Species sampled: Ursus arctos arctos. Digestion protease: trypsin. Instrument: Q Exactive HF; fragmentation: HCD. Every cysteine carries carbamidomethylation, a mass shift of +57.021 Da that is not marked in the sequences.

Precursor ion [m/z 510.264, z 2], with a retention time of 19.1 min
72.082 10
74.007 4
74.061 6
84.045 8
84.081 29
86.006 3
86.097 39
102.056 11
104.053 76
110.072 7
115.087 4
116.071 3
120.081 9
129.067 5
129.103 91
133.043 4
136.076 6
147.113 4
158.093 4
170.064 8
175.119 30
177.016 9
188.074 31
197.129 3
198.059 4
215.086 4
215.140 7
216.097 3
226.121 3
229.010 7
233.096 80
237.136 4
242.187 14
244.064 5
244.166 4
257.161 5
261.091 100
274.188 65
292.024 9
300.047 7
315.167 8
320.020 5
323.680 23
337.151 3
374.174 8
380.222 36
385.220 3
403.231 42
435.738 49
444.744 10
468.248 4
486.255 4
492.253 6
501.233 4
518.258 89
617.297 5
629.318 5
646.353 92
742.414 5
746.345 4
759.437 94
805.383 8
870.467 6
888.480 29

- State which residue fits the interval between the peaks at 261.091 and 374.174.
  Measured gap 113.083 versus residue mass 113.084: a match to leucine or isoleucine (L/I).

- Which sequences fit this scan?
  MELKDEVR
Match confidence: firm

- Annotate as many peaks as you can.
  {"72.082": "V immonium", "84.045": "E-H2O immonium", "84.081": "K-NH3 immonium", "86.097": "L/I immonium", "102.056": "E immonium", "104.053": "M immonium", "158.093": "y1-NH3", "175.119": "y1", "233.096": "a2", "242.187": "int. LK", "257.161": "y2-NH3", "261.091": "b2", "274.188": "y2", "315.167": "y5-NH3²⁺", "323.680": "y5²⁺", "374.174": "b3", "380.222": "y6²⁺", "385.220": "y3-H2O", "403.231": "y3", "435.738": "y7-H2O²⁺", "444.744": "y7²⁺", "486.255": "int. ELKD", "501.233": "y4-NH3", "518.258": "y4", "617.297": "b5", "646.353": "y5", "742.414": "y6-NH3", "746.345": "b6", "759.437": "y6", "870.467": "y7-H2O", "888.480": "y7"}

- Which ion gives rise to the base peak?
  The ion b2 gives the peak at m/z 261.091; it corresponds to the first 2 residues (ME), charge 1+.

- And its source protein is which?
  Apolipoprotein B (APOB, A0A452SJS0, Ursus americanus), residues 522 to 529 (shared; other genes: 1).

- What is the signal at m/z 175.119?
  The peak at m/z 175.119 is assigned to y1, which represents the last residue (R), charge 1+.

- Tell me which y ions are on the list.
  y1, y2, y3, y4, y5, y6 and y7.